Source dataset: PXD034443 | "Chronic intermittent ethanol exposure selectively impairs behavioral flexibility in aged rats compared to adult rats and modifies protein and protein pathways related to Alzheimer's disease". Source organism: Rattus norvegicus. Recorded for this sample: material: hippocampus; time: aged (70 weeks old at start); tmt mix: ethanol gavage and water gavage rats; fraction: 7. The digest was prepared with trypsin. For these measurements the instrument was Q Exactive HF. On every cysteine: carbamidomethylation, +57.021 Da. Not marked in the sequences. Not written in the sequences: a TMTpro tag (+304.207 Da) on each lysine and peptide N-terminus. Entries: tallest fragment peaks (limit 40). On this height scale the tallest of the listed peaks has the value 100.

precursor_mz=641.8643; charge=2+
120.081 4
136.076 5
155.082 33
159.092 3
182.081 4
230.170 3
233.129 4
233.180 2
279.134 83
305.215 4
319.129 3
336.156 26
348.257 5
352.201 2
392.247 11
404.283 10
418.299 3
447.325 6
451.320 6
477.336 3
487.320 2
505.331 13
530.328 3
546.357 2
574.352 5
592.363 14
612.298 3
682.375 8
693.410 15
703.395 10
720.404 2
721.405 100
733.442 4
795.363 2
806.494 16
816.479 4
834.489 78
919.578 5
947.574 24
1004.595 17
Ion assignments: 182.081 is y1+; 279.134 is y2+; 336.156 is y3+; 392.247 is b1+; 505.331 is b2+; 592.363 is b3+; 721.405 is b4+; 834.489 is b5+; 947.574 is b6+; 1004.595 is b7+; 487.320 is b2-H2O+; 574.352 is b3-H2O+; 703.395 is b4-H2O+; 816.479 is b5-H2O+; 477.336 is a2+; 693.410 is a4+; 806.494 is a5+; 919.578 is a6+; 155.082 is GP internal; 136.076 is Y immonium; 305.215 is cleaved tag
Top hit: SLSELLGPY
Assignment confidence: almost certain, 99%
Competing matches: none close
PTMs: only the fixed ones | Monoisotopic mass: 1281.7141 Da | Intensity explained: 86% | Backbone bonds with an ion: 8 of 8 | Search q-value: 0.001 | Protein's organism: Rattus norvegicus